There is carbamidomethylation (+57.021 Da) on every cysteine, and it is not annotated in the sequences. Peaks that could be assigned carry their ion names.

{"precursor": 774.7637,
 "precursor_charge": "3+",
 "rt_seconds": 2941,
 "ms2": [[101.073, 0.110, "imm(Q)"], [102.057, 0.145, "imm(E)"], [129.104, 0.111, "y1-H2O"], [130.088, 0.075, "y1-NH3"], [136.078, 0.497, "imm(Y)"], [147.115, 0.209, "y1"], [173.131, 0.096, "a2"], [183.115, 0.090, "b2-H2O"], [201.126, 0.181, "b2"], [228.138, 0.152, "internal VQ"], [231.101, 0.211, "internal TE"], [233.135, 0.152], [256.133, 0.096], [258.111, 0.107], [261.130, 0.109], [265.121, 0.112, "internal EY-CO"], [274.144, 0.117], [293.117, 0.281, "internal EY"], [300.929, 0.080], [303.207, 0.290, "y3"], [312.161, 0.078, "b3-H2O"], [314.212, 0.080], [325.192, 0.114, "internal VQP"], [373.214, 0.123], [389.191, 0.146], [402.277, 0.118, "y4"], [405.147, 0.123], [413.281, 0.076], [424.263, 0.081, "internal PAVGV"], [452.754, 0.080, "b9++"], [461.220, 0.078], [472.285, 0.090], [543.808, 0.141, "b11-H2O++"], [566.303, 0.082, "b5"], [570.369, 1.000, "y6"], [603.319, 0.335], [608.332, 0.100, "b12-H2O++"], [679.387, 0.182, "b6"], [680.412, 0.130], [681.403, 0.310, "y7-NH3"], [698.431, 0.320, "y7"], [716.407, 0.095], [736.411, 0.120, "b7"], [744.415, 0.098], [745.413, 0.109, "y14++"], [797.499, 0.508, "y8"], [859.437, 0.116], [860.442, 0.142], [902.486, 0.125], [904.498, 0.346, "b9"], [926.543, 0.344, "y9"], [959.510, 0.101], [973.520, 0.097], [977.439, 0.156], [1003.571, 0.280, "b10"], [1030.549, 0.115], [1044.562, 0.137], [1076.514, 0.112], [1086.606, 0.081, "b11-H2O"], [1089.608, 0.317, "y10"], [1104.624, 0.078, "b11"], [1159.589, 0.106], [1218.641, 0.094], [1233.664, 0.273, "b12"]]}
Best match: VTEVHLGPAVTEYEVQPAVGVK
How sure: firm, 99%
Could also be: none found
Modified residues: none
Calculated monoisotopic mass: 2321.2267 Da
Precursor error: +18.3 ppm
Matched intensity: 70%
Backbone bonds with an ion: 16 of 21
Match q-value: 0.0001
Observed mass: 2321.269 Da
Stretches of unproven order: V1-T2, E3-H5, P17-A18, G20-V21

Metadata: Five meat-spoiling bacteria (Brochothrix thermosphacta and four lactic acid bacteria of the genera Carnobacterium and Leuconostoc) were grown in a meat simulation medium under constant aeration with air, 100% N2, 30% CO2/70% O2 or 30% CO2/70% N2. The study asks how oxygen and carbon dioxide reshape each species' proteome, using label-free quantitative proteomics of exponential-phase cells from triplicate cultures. Sample details: material: bacterial cells; medium: meat simulation medium; time: exponential growth phase. Proteins were cut into peptides with trypsin. Instrument: Q Exactive HF-X, HCD.